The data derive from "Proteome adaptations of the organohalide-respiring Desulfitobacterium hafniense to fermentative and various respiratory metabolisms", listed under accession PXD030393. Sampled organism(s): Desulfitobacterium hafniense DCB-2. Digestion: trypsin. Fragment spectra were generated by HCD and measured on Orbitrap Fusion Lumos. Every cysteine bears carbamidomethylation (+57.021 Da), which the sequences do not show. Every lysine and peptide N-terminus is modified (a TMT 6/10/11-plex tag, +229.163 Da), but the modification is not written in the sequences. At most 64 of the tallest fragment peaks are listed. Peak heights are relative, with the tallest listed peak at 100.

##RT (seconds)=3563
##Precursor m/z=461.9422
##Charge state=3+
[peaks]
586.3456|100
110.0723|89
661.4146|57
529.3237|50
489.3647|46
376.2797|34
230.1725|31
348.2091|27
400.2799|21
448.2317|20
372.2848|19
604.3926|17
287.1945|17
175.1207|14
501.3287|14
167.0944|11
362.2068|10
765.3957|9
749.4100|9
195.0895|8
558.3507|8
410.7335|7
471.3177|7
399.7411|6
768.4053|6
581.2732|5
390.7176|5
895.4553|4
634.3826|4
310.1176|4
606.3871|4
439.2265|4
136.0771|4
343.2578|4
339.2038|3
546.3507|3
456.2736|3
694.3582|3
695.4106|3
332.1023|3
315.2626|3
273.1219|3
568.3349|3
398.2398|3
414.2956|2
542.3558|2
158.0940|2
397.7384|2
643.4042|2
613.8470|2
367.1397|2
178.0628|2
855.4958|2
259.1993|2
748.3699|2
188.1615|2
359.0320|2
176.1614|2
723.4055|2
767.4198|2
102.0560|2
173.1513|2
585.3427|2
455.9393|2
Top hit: GIEGHGDLK 0.99
Calculated monoisotopic mass: 1382.7924 Da
Error: +9.0 ppm
Share of listed intensity explained: 80%
Backbone bonds with an ion: 8 of 8
Explained peaks: 102.0560 (imm(E)); 110.0723 (imm(H)); 167.0944 (GH-CO internal); 195.0895 (GH internal); 230.1725 (whole tag); 259.1993 (a1); 287.1945 (b1); 310.1176 (HGD internal); 362.2068 (b5^2); 367.1397 (GHGD internal); 372.2848 (a2); 376.2797 (y1); 390.7176 (b6^2); 399.7411 (y5^2); 400.2799 (b2); 439.2265 (b7-H2O^2); 448.2317 (b7^2); 455.9393 (precursor-H2O^3); 489.3647 (y2); 501.3287 (a3); 529.3237 (b3); 558.3507 (a4); 568.3349 (b4-H2O); 586.3456 (b4); 604.3926 (y3); 643.4042 (y4-H2O); 661.4146 (y4); 695.4106 (a5); 723.4055 (b5); 855.4958 (y6); 895.4553 (b7)